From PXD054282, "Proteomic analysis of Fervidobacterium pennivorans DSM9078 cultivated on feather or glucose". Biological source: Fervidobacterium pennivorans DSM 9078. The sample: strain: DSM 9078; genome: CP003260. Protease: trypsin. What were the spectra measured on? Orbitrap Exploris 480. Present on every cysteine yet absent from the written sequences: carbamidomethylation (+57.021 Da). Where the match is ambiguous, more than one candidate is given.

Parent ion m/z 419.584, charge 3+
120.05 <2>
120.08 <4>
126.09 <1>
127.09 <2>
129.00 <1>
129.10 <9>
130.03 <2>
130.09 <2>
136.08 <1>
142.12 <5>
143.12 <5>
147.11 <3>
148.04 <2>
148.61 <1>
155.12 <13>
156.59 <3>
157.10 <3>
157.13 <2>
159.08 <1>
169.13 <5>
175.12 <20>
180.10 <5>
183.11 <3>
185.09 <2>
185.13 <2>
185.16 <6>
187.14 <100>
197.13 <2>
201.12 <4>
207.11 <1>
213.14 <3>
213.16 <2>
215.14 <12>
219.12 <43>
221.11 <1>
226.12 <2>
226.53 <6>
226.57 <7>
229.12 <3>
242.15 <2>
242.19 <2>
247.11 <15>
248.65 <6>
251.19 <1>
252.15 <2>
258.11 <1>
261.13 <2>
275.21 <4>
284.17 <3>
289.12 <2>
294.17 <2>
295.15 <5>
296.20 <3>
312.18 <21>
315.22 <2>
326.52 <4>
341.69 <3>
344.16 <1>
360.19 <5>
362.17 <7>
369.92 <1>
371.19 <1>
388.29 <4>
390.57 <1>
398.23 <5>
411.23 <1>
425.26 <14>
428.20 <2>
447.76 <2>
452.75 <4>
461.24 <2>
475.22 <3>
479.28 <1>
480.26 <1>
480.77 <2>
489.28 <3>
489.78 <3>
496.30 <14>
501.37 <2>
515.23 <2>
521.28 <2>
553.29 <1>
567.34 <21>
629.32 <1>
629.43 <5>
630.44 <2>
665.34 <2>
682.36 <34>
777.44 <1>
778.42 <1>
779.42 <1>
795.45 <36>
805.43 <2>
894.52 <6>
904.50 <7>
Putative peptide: SPQMALGAIIKK
Probability: 90%
Mods: none
Chemical formula: C56H101N15O15S
Calculated monoisotopic mass: 1255.7322 Da
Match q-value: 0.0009
From protein: Hydrogenase, Fe-only (Ferpe_0862, H9UBT3)
Position in protein: 319-330
Stretches of unproven order: Q3-A5, G7-A8
Peak labels:
147.11 → y1+ +K
275.21 → y2+ +K
388.29 → y3+ +I
501.37 → y4+ +I
251.19 → y4++
629.43 → y6+ +GA
315.22 → y6++
390.57 → y11+++
185.09 → b2+ +SP
515.23 → b5+ +QMA
129.10 → y1-H2O+
130.09 → y1-NH3+
157.10 → a2+
Likely co-fragmented peptide: TIM(ox)VLDAAIHR/3 at m/z 419.23, with y1+ 175.12, b2+ 215.14, y2+ 312.18, b3+ 362.17, y3+ 425.26, b4+ 461.24, y4+ 496.30, y5+ 567.34, y6+ 682.36, y7+ 795.45